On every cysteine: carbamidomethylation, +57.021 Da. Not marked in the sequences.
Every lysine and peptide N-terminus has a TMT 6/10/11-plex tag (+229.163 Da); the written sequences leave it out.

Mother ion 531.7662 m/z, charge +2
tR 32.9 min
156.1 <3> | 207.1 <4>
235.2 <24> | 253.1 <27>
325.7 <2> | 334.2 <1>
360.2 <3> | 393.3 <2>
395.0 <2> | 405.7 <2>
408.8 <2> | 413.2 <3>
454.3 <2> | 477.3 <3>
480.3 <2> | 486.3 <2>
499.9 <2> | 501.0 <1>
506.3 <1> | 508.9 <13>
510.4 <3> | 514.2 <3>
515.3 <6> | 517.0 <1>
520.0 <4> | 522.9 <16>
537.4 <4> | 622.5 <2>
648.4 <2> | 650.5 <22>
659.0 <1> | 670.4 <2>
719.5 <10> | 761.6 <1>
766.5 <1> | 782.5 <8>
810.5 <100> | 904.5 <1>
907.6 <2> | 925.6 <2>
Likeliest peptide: YSGLCPH [high, 99%]
Error: +1.1 ppm | Matched intensity: 74% | Source protein: C-1-tetrahydrofolate synthase, cytoplasmic (MTHFD1, P11586) | Residues: 687-693 | Species: Homo sapiens
Peak annotations:
810.5 b(5)
253.1 y(2)
235.2 y(2)-H2O
650.5 b(4)
522.9 precursor-H2O 2+
782.5 a(5)
537.4 b(3)
156.1 y(1)
413.2 y(3)
393.3 b(1)
907.6 b(6)
622.5 a(4)
670.4 y(6)

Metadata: Organism of origin: Homo sapiens. Sample details: run type: fraction series; strain: Jurkat; material: cells; health: T-cell acute lymphoblastic leukemia cell line; time: 4 hours; tmt channels: vehicle (DMSO) x3, ALV1 1 µM, ALV2 1 µM; fraction: 20. Proteins were cut into peptides with trypsin. MS instrument: Orbitrap Fusion Lumos | fragmentation: CID. Fragment tolerance: 0.5 m/z.